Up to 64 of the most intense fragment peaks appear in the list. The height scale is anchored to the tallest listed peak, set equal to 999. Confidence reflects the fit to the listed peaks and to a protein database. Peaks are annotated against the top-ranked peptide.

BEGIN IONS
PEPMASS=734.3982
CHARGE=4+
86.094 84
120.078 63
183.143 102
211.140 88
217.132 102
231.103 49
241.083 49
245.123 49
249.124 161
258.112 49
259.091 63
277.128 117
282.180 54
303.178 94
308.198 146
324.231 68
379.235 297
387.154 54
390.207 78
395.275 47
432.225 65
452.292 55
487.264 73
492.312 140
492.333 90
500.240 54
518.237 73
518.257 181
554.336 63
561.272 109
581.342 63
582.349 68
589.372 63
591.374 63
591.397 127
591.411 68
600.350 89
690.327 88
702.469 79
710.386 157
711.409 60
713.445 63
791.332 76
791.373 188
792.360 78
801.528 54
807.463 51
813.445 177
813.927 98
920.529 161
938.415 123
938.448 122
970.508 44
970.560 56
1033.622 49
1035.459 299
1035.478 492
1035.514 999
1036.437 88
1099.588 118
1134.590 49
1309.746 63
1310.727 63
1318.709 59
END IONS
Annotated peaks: {"y2 +QR": 303.178, "y3 +E": 432.225, "y4 +E": 561.272, "y5 +E": 690.327, "y6 +T": 791.373, "y7 +F": 938.415, "y8 +P": 1035.478, "y8(2+)": 518.237, "y14(2+)": 813.445, "b3 +EFL": 390.207, "b4 +P": 487.264, "b5 +I": 600.350, "b6 +L": 713.445, "b8 +QE": 970.508, "b9 +E": 1099.588, "a2": 249.124, "internal-PLP": 308.198, "internal-LPI": 324.231, "internal-QEE": 387.154, "internal-PILQ": 452.292, "internal-LQEE": 500.240, "internal-PPLALV": 591.397, "Imm-L/I": 86.094, "Imm-F": 120.078}
Peptide call: EFLPILQEEPLPPLALVPFTEEEQR (fairly high)
Theoretical neutral mass: 2933.5426 Da | Precursor mass error: +7.2 ppm | Explained intensity: 37% | Bond coverage: 14 of 24 | Protein: GRB10-interacting GYF protein 2 (GIGYF2, Q6Y7W6) | Position in protein: 66-90 | Taxon: Homo sapiens | Residues whose order the peaks leave open: E1-L3, Q7-E8, P10-L11, P12-V17, Q24-R25

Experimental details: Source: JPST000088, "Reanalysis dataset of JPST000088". The sample was prepared from Homo sapiens. The proteins had been digested by trypsin. MS/MS acquired on TripleTOF 5600.